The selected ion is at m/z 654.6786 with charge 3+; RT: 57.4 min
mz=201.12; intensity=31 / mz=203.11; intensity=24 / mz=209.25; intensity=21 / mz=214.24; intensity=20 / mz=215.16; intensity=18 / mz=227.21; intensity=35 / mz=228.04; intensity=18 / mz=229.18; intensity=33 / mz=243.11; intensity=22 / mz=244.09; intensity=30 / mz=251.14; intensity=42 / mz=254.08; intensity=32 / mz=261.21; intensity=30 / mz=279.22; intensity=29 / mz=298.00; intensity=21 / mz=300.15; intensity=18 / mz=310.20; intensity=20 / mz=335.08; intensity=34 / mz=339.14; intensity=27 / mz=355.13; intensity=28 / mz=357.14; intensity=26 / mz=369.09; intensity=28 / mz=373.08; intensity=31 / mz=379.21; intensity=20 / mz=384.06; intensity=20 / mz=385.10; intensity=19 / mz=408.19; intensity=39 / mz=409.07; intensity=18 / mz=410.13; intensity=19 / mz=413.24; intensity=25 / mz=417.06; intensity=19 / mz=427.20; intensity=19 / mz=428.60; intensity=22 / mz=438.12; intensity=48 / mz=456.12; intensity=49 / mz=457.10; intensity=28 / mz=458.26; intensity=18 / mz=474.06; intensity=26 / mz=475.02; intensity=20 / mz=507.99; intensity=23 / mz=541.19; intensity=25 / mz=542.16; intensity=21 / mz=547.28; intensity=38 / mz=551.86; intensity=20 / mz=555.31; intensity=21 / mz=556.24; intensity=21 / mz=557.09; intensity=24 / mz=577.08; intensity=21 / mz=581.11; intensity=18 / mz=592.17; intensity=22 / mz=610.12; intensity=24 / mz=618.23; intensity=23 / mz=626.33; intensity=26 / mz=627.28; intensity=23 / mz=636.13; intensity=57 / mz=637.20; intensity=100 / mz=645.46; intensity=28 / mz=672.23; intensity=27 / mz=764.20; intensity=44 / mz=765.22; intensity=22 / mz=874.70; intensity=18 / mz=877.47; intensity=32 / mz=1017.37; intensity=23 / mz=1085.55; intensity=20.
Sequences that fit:
  SKEVLDIDNAIENIFNK	fairly high
Modifications: none
Intensity explained: 19%
Backbone bonds with an ion: 7 of 16
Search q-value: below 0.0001
Taxon: Bacillus subtilis
Neutral mass: 1961.014 Da
Interpreted peaks:
ion	m/z
y2-18	243.11
y2	261.21
b5^2	279.22
y3	408.19
b4-17	427.20
b9^2	507.99
y5-17	618.23
b6	672.23
y6	764.20
y6+i	765.22
y7	877.47
b10	1085.55

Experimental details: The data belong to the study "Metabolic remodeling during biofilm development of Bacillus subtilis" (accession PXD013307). Sample species: Bacillus subtilis subsp. subtilis NCIB 3610 = ATCC 6051 = DSM 10. Conditions of this sample: strain: NCIB 3610; material: pellicle biofilm cells; time: 32 h. The sample was digested using trypsin. The fragmentation method was HCD. Expect fragment mass errors of up to 0.5 m/z.